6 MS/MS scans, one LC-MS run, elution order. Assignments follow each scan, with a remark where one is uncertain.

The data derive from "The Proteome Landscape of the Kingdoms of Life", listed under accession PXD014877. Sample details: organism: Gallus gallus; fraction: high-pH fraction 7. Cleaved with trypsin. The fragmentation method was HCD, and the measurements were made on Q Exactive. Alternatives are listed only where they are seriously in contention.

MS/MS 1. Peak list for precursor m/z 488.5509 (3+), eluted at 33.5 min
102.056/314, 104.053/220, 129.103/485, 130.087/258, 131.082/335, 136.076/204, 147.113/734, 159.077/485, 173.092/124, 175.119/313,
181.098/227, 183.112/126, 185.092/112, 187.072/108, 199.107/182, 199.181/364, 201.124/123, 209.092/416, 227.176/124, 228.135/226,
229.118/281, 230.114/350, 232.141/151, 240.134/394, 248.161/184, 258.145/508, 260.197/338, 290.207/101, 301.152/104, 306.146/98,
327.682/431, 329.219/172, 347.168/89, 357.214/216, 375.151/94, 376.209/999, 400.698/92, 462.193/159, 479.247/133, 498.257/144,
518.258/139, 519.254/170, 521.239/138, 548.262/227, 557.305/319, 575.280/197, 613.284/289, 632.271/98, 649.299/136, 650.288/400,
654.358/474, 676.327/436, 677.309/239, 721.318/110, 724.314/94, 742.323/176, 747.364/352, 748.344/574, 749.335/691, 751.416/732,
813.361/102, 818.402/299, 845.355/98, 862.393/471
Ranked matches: {"KGDYGEAEDSYTK via the M+1 peak": "very high"}
Identified fragments:
102.056/314 E immonium, 104.053/220 ?, 129.103/485 y1-H2O, 130.087/258 y1-NH3, 131.082/335 ?, 136.076/204 Y immonium, 147.113/734 y1, 159.077/485 ?, 173.092/124 ?, 175.119/313 ?,
181.098/227 ?, 183.112/126 ?, 185.092/112 ?, 187.072/108 ?, 199.107/182 ?, 199.181/364 ?, 201.124/123 ?, 209.092/416 ?, 227.176/124 ?, 228.135/226 ?,
229.118/281 ?, 230.114/350 ?, 232.141/151 ?, 240.134/394 ?, 248.161/184 y2, 258.145/508 ?, 260.197/338 ?, 290.207/101 ?, 301.152/104 b3, 306.146/98 ?,
327.682/431 ?, 329.219/172 ?, 347.168/89 ?, 357.214/216 ?, 375.151/94 ?, 376.209/999 ?, 400.698/92 ?, 462.193/159 ?, 479.247/133 ?, 498.257/144 y4,
518.258/139 ?, 519.254/170 ?, 521.239/138 b5, 548.262/227 ?, 557.305/319 ?, 575.280/197 ?, 613.284/289 y5, 632.271/98 b6-H2O, 649.299/136 ?, 650.288/400 ?,
654.358/474 ?, 676.327/436 ?, 677.309/239 ?, 721.318/110 b7, 724.314/94 y6-H2O, 742.323/176 y6, 747.364/352 ?, 748.344/574 ?, 749.335/691 ?, 751.416/732 ?,
813.361/102 y7, 818.402/299 ?, 845.355/98 ?, 862.393/471 ?

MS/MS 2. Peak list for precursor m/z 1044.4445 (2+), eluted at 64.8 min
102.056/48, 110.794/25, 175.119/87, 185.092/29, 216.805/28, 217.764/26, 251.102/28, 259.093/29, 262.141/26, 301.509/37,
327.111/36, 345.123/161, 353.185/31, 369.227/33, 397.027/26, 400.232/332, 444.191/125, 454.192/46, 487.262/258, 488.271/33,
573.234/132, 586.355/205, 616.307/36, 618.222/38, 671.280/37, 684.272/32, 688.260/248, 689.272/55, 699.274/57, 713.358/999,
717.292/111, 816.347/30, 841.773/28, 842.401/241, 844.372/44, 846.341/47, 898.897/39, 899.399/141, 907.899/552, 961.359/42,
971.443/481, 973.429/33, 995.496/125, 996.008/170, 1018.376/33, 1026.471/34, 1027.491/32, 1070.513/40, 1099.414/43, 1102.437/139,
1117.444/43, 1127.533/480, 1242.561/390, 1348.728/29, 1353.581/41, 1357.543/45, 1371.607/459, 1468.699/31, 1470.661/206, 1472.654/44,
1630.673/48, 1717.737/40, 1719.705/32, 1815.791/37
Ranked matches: {"GSEPSC(+57.02)VEN(+0.98)GVEEPESPQR": "very high"}
Identified fragments:
102.056/48 E immonium, 110.794/25 ?, 175.119/87 y1, 185.092/29 internal PS, 216.805/28 ?, 217.764/26 ?, 251.102/28 ?, 259.093/29 internal EE, 262.141/26 ?, 301.509/37 ?,
327.111/36 internal PSC(+57.02)-H2O, 345.123/161 internal PSC(+57.02), 353.185/31 ?, 369.227/33 ?, 397.027/26 ?, 400.232/332 y3, 444.191/125 internal PSC(+57.02)V, 454.192/46 ?, 487.262/258 y4, 488.271/33 ?,
573.234/132 internal PSC(+57.02)VE, 586.355/205 ?, 616.307/36 y5, 618.222/38 b6, 671.280/37 ?, 684.272/32 ?, 688.260/248 internal PSC(+57.02)VEN(+0.98), 689.272/55 ?, 699.274/57 b7-H2O, 713.358/999 y6,
717.292/111 b7, 816.347/30 ?, 841.773/28 ?, 842.401/241 y7, 844.372/44 ?, 846.341/47 b8, 898.897/39 y16-H2O^2, 899.399/141 y16-NH3^2, 907.899/552 y16^2, 961.359/42 b9,
971.443/481 y8, 973.429/33 ?, 995.496/125 ?, 996.008/170 ?, 1018.376/33 b10, 1026.471/34 ?, 1027.491/32 ?, 1070.513/40 y9, 1099.414/43 ?, 1102.437/139 ?,
1117.444/43 b11, 1127.533/480 y10, 1242.561/390 y11, 1348.728/29 ?, 1353.581/41 y12-H2O, 1357.543/45 b13-H2O, 1371.607/459 y12, 1468.699/31 ?, 1470.661/206 y13, 1472.654/44 ?,
1630.673/48 ?, 1717.737/40 y15, 1719.705/32 ?, 1815.791/37 ?

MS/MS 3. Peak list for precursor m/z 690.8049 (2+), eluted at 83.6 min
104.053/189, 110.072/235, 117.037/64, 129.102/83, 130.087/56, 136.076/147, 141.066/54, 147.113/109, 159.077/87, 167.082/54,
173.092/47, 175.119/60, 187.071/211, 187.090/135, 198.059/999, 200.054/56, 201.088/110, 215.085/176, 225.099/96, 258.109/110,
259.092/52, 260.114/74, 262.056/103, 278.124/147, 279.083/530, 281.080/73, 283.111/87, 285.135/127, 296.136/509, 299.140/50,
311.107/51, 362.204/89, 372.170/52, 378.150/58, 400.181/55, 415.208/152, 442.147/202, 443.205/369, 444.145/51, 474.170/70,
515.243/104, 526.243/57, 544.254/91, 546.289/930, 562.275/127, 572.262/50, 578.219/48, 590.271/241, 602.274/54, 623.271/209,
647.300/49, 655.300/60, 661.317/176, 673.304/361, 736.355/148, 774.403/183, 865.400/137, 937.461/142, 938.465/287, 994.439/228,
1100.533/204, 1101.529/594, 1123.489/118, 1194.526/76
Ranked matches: {"MM(+15.99)YYLDPSSQK via the M+2 peak": "moderate", "M(+15.99)MYYLDPSSQK via the M+2 peak": "very low"}
Identified fragments, taking the likeliest candidate:
104.053/189 M immonium, 110.072/235 ?, 117.037/64 ?, 129.102/83 y1-H2O, 130.087/56 y1-NH3, 136.076/147 Y immonium, 141.066/54 ?, 147.113/109 y1, 159.077/87 ?, 167.082/54 ?,
173.092/47 ?, 175.119/60 ?, 187.071/211 ?, 187.090/135 ?, 198.059/999 ?, 200.054/56 ?, 201.088/110 ?, 215.085/176 b2-CH4SO, 225.099/96 ?, 258.109/110 ?,
259.092/52 ?, 260.114/74 ?, 262.056/103 ?, 278.124/147 ?, 279.083/530 b2, 281.080/73 ?, 283.111/87 ?, 285.135/127 ?, 296.136/509 ?, 299.140/50 ?,
311.107/51 ?, 362.204/89 y3, 372.170/52 ?, 378.150/58 b3-CH4SO, 400.181/55 internal PSSQ, 415.208/152 ?, 442.147/202 b3, 443.205/369 ?, 444.145/51 ?, 474.170/70 internal M(+15.99)YY,
515.243/104 ?, 526.243/57 ?, 544.254/91 ?, 546.289/930 y5, 562.275/127 ?, 572.262/50 ?, 578.219/48 ?, 590.271/241 ?, 602.274/54 ?, 623.271/209 ?,
647.300/49 ?, 655.300/60 ?, 661.317/176 y6, 673.304/361 ?, 736.355/148 ?, 774.403/183 y7, 865.400/137 ?, 937.461/142 y8, 938.465/287 y8 M+1, 994.439/228 ?,
1100.533/204 y9, 1101.529/594 y9 M+1, 1123.489/118 ?, 1194.526/76 ?

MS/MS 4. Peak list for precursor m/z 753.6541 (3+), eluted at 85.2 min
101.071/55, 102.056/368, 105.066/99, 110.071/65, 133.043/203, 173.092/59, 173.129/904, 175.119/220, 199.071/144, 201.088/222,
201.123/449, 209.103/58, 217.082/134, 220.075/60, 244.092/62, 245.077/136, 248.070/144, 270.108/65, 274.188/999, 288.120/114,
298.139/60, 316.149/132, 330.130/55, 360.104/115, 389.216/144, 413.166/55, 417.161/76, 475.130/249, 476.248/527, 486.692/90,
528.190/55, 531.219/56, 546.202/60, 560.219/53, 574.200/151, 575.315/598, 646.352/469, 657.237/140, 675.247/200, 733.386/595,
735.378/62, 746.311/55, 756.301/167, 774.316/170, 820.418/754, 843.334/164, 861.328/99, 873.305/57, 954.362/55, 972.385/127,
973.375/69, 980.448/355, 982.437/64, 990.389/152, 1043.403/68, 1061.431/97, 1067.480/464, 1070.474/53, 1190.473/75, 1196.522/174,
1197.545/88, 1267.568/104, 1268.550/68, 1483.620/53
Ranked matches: {"TVDEDDVSEAESC(+57.02)SSAVSDVR via the M+2 peak": "very high"}
Identified fragments:
101.071/55 ?, 102.056/368 E immonium, 105.066/99 ?, 110.071/65 ?, 133.043/203 C(cam) immonium, 173.092/59 internal EA-CO, 173.129/904 a2, 175.119/220 y1, 199.071/144 internal SE-H2O, 201.088/222 internal EA,
201.123/449 b2, 209.103/58 ?, 217.082/134 internal SE, 220.075/60 internal SC(+57.02)-CO, 244.092/62 ?, 245.077/136 internal DE, 248.070/144 internal SC(+57.02), 270.108/65 internal SEA-H2O, 274.188/999 y2, 288.120/114 internal SEA,
298.139/60 b3-H2O, 316.149/132 b3, 330.130/55 internal DDV, 360.104/115 internal DED, 389.216/144 y3, 413.166/55 ?, 417.161/76 internal DDVS, 475.130/249 internal DEDD, 476.248/527 y4, 486.692/90 ?,
528.190/55 ?, 531.219/56 ?, 546.202/60 ?, 560.219/53 b5, 574.200/151 ?, 575.315/598 y5, 646.352/469 y6, 657.237/140 b6-H2O, 675.247/200 b6, 733.386/595 y7,
735.378/62 ?, 746.311/55 ?, 756.301/167 b7-H2O, 774.316/170 b7, 820.418/754 y8, 843.334/164 b8-H2O, 861.328/99 ?, 873.305/57 ?, 954.362/55 ?, 972.385/127 b9-H2O,
973.375/69 ?, 980.448/355 y9, 982.437/64 ?, 990.389/152 b9, 1043.403/68 ?, 1061.431/97 b10, 1067.480/464 y10, 1070.474/53 ?, 1190.473/75 b11, 1196.522/174 y11,
1197.545/88 ?, 1267.568/104 y12, 1268.550/68 ?, 1483.620/53 ?

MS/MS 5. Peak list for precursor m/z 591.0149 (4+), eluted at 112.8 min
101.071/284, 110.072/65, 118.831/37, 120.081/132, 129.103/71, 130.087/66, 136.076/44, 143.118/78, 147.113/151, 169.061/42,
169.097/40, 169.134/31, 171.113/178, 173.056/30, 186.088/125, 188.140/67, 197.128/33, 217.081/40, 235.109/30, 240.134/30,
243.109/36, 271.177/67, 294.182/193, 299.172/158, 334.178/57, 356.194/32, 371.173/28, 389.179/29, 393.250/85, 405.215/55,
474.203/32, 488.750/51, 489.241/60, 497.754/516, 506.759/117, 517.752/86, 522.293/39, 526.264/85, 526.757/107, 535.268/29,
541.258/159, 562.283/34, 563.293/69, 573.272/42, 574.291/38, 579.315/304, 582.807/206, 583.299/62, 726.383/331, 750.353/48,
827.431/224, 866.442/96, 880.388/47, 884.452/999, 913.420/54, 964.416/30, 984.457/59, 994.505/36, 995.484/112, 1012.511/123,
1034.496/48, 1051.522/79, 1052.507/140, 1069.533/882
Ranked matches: {"DGLTDVYNHIHMGNC(+57.02)AENTAK via the M+1 peak": "high"}
Identified fragments:
101.071/284 ?, 110.072/65 H immonium, 118.831/37 ?, 120.081/132 ?, 129.103/71 y1-H2O, 130.087/66 y1-NH3, 136.076/44 Y immonium, 143.118/78 ?, 147.113/151 y1, 169.061/42 ?,
169.097/40 ?, 169.134/31 ?, 171.113/178 ?, 173.056/30 b2, 186.088/125 ?, 188.140/67 ?, 197.128/33 ?, 217.081/40 ?, 235.109/30 ?, 240.134/30 ?,
243.109/36 ?, 271.177/67 ?, 294.182/193 ?, 299.172/158 ?, 334.178/57 ?, 356.194/32 ?, 371.173/28 ?, 389.179/29 ?, 393.250/85 ?, 405.215/55 ?,
474.203/32 y9-NH3^2, 488.750/51 ?, 489.241/60 ?, 497.754/516 ?, 506.759/117 ?, 517.752/86 ?, 522.293/39 ?, 526.264/85 ?, 526.757/107 ?, 535.268/29 ?,
541.258/159 ?, 562.283/34 y5, 563.293/69 ?, 573.272/42 ?, 574.291/38 ?, 579.315/304 ?, 582.807/206 ?, 583.299/62 ?, 726.383/331 ?, 750.353/48 ?,
827.431/224 ?, 866.442/96 ?, 880.388/47 y15^2, 884.452/999 ?, 913.420/54 ?, 964.416/30 y9, 984.457/59 ?, 994.505/36 ?, 995.484/112 ?, 1012.511/123 ?,
1034.496/48 ?, 1051.522/79 ?, 1052.507/140 ?, 1069.533/882 ?

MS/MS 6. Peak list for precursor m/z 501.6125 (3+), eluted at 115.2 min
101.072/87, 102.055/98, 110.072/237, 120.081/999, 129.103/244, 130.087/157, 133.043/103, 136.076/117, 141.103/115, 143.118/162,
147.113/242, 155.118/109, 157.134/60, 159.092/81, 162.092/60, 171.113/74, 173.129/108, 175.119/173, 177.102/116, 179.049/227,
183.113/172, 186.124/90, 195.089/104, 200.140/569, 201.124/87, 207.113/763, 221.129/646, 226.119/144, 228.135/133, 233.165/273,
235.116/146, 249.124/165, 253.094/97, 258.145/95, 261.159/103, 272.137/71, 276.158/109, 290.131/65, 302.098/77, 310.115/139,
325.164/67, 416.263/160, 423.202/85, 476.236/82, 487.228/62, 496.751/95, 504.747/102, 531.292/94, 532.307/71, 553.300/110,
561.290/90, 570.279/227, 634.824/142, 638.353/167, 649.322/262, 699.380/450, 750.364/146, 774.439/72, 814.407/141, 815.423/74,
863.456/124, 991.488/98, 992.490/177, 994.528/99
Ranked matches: {"NLGIGK(+57.02)ITPFEEK": "moderate"}
Identified fragments:
101.072/87 ?, 102.055/98 E immonium, 110.072/237 ?, 120.081/999 F immonium, 129.103/244 y1-H2O, 130.087/157 y1-NH3, 133.043/103 ?, 136.076/117 ?, 141.103/115 ?, 143.118/162 ?,
147.113/242 y1, 155.118/109 ?, 157.134/60 ?, 159.092/81 ?, 162.092/60 ?, 171.113/74 ?, 173.129/108 ?, 175.119/173 ?, 177.102/116 ?, 179.049/227 ?,
183.113/172 ?, 186.124/90 ?, 195.089/104 ?, 200.140/569 a2, 201.124/87 ?, 207.113/763 ?, 221.129/646 ?, 226.119/144 ?, 228.135/133 b2, 233.165/273 ?,
235.116/146 ?, 249.124/165 ?, 253.094/97 ?, 258.145/95 y2-H2O, 261.159/103 ?, 272.137/71 ?, 276.158/109 y2, 290.131/65 ?, 302.098/77 ?, 310.115/139 ?,
325.164/67 y5^2, 416.263/160 ?, 423.202/85 ?, 476.236/82 ?, 487.228/62 ?, 496.751/95 ?, 504.747/102 ?, 531.292/94 ?, 532.307/71 ?, 553.300/110 y9^2,
561.290/90 ?, 570.279/227 ?, 634.824/142 ?, 638.353/167 y11^2, 649.322/262 y5, 699.380/450 ?, 750.364/146 y6, 774.439/72 ?, 814.407/141 ?, 815.423/74 ?,
863.456/124 y7, 991.488/98 ?, 992.490/177 ?, 994.528/99 ?